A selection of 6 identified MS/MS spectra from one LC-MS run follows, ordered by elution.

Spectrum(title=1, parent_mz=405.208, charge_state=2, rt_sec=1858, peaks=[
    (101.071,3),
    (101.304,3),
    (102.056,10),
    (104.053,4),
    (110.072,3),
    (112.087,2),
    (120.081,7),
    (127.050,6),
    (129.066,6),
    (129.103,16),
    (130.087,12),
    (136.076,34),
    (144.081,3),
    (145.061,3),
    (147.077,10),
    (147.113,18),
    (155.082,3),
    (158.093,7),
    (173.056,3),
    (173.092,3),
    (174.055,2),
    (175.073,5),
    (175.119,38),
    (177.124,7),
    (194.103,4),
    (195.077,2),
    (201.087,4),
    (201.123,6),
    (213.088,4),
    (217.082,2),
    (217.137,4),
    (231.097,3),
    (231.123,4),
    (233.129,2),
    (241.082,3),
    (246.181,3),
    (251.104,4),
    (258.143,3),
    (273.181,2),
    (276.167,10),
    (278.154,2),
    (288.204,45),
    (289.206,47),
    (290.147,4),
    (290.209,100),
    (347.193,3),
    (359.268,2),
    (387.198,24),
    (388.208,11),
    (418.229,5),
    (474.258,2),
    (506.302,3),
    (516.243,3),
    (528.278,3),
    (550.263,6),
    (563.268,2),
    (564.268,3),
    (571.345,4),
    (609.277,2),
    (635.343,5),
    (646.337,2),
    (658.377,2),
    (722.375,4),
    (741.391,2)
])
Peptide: SSEM[Oxidation]LVK
Chance of being right: 90%
Theoretical neutral mass: 808.4001 Da
Intensity explained: 18%
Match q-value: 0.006
Stretches of unproven order: none
Peak labels: y1 147.113; y2 246.181; y3 359.268; y4 506.302; y5 635.343; y6 722.375; b2 175.073; y1-18 129.103; y1-17 130.087; y5-64 571.345; y6-64 658.377; a2 147.077; imm E 102.056; imm M 104.053

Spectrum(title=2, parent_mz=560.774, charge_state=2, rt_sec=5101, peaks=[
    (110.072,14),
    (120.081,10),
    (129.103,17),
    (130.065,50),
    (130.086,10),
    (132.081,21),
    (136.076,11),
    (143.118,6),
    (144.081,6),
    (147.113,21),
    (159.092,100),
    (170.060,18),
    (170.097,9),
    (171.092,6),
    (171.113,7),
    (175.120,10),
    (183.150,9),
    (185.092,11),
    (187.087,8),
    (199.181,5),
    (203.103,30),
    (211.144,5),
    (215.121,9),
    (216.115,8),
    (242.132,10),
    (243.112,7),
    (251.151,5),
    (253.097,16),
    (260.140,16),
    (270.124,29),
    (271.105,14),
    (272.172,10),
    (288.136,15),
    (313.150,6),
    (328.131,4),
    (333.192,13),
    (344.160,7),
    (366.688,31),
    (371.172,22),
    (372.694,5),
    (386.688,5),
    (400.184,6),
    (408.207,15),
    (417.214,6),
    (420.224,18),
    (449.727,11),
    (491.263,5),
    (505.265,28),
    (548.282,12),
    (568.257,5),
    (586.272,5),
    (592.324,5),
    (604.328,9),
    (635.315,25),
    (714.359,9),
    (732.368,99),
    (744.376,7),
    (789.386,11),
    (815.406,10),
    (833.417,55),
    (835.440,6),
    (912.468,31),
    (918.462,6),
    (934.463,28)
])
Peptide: WTTPSGASWK
Chance of being right: 99%
Theoretical neutral mass: 1119.5349 Da
Intensity explained: 59%
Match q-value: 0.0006
Species: Gallus gallus
Stretches of unproven order: none
Peak labels: y1 147.113; y2 333.192; y3 420.224; y4 491.263; y5 548.282; y6 635.315; y7 732.368; y7(2+) 366.688; y8 833.417; y8(2+) 417.214; y9 934.463; b2 288.136; y1-18 129.103; y1-17 130.086; y7-18 714.359; y8-18 815.406; y8-18(2+) 408.207; b2-18 270.124; b3-18 371.172; a2 260.140; int(PS) 185.092; int(TT) 203.103; int(PSGA) 313.150; int(PSGAS) 400.184; imm W 159.092

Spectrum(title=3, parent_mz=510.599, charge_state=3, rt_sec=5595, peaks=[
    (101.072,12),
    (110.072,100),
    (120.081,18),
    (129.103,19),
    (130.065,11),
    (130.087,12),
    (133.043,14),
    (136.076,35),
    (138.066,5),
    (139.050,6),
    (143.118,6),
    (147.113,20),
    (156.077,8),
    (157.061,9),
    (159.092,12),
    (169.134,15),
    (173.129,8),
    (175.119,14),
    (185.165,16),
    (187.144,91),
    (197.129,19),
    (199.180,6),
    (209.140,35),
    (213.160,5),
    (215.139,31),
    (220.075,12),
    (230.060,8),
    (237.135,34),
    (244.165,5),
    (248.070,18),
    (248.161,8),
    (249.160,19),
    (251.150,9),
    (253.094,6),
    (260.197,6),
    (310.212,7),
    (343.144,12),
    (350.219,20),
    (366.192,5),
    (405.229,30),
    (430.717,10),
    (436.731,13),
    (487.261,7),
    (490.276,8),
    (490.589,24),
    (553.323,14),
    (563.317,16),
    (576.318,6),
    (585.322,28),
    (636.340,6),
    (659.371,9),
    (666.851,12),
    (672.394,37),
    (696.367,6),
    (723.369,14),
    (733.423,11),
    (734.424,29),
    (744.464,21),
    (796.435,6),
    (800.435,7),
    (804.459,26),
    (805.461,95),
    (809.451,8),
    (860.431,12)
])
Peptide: C[Carbamidomethyl]SIPVLHSSAAM[Oxidation]LK
Chance of being right: 99%
Theoretical neutral mass: 1528.7742 Da
Intensity explained: 31%
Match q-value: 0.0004
Stretches of unproven order: C1-S2, P4-V5, S9-M12
Peak labels: y1 147.113; y2 260.197; y6 636.340; y7 723.369; y8 860.431; y8(2+) 430.717; y9(2+) 487.261; y11(2+) 585.322; b2 248.070; y1-18 129.103; y1-17 130.087; y7-64 659.371; y8-64 796.435; y11-64(2+) 553.323; y11-18(2+) 576.318; b2-18 230.060; b3-18 343.144; a1 133.043; a2 220.075; int(IPV) 310.212; int(VLH) 350.219; imm H 110.072

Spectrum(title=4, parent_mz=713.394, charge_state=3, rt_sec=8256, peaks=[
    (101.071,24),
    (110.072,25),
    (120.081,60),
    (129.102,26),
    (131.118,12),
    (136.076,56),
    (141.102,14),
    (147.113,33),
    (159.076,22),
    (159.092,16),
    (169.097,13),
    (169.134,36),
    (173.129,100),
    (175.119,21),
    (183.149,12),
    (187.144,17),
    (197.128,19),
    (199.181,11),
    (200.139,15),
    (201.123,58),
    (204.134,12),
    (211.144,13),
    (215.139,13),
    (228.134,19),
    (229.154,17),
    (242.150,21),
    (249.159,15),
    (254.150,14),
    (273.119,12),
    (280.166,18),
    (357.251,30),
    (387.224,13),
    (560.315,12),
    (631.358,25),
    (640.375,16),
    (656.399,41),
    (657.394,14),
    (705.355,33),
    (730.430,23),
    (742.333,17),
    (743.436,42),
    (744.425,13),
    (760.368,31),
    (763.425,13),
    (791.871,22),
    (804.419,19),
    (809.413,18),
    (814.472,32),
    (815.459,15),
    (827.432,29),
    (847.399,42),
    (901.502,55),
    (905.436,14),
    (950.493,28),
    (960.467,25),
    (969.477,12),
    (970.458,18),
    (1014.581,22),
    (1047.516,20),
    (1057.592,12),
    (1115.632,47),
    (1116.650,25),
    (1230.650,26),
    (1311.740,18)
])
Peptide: TVSGGPLSQPVTLSASPTTPLK
Chance of being right: 90%
Theoretical neutral mass: 2137.1630 Da
Intensity explained: 37%
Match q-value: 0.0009
Species: Gallus gallus
Stretches of unproven order: T1-V2, S3-Q9, P10-V11, P17-T19, P20-L21
Peak labels: y1 147.113; y3 357.251; y6 656.399; y7 743.436; y8 814.472; y9 901.502; y10 1014.581; y11 1115.632; y13 1311.740; b2 201.123; b9 827.432; y1-18 129.102; b9-18 809.413; a2 173.129; imm Q 101.071

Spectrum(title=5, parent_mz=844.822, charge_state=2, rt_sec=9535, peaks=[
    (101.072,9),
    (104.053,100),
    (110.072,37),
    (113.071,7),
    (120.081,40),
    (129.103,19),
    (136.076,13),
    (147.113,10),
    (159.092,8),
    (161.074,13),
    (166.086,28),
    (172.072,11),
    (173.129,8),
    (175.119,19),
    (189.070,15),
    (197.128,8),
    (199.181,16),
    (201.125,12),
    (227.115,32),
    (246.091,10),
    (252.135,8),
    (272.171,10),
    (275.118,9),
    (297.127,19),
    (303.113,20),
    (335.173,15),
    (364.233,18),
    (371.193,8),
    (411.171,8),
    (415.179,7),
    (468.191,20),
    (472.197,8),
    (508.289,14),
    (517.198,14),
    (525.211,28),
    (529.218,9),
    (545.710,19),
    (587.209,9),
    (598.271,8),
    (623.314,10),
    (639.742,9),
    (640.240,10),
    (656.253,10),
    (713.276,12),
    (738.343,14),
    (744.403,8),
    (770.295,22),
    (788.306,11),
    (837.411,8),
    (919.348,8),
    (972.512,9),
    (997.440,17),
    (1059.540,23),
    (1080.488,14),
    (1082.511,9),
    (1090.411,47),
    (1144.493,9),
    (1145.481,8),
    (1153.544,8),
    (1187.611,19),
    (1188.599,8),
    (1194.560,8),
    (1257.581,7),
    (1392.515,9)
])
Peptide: EPAMGGMGGMGGGMGGGMF
Chance of being right: 99%
Theoretical neutral mass: 1687.6285 Da
Intensity explained: 41%
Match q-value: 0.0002
Species: Gallus gallus
Stretches of unproven order: E1-G9
Peak labels: y1 166.086; y2 297.127; y4 411.171; y5 468.191; y7 656.253; y8 713.276; y9 770.295; b9 788.306; b10 919.348; b13 1090.411; b17 1392.515; b6-18 525.211; int(GGG) 172.072; int(MGG) 246.091; int(GGMG) 303.113; imm M 104.053; imm F 120.081

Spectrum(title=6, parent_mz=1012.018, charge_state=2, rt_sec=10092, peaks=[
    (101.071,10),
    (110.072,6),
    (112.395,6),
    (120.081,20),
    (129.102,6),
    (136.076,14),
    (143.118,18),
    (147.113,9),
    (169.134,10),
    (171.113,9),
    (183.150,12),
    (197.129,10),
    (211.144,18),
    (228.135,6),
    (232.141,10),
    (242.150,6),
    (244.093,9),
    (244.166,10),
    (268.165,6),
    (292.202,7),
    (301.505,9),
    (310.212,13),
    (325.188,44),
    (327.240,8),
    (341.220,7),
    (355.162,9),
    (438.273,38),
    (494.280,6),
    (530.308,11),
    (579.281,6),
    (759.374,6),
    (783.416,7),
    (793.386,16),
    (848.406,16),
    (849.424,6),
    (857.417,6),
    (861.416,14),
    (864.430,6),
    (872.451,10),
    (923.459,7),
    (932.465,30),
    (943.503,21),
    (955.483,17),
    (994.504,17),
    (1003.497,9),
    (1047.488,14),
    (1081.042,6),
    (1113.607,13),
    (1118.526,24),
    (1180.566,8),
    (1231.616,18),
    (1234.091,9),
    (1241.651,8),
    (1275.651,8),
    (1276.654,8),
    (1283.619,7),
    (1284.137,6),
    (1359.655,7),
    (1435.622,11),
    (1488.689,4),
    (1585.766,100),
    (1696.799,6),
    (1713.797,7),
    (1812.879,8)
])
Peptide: IPVQPEQLADAGFYYVGR
Chance of being right: 99%
Theoretical neutral mass: 2022.0211 Da
Intensity explained: 66%
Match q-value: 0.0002
Stretches of unproven order: G12-Y14, Y15-V16, G17-R18
Peak labels: y2 232.141; y4 494.280; y7 861.416; y8 932.465; y9 1047.488; y10 1118.526; y11 1231.616; y12 1359.655; y13 1488.689; y14 1585.766; y14(2+) 793.386; y15 1713.797; y15(2+) 857.417; y16 1812.879; y17(2+) 955.483; b2 211.144; b3 310.212; b4 438.273; y15-17 1696.799; y15-18(2+) 848.406; b3-18 292.202; a2 183.150; prec-17(2+) 1003.497; int(PV-28) 169.134; int(PV) 197.129; int(VQ) 228.135; int(QL) 242.150; int(DAG) 244.093; int(PVQ) 325.188; int(QPE) 355.162; imm Q 101.071; imm F 120.081; imm Y 136.076

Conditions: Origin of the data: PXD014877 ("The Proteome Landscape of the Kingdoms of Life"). Experimental condition: organism: Gallus gallus; fraction: high-pH fraction 7. Enzyme used for proteolysis: trypsin. Setup: Q Exactive, HCD.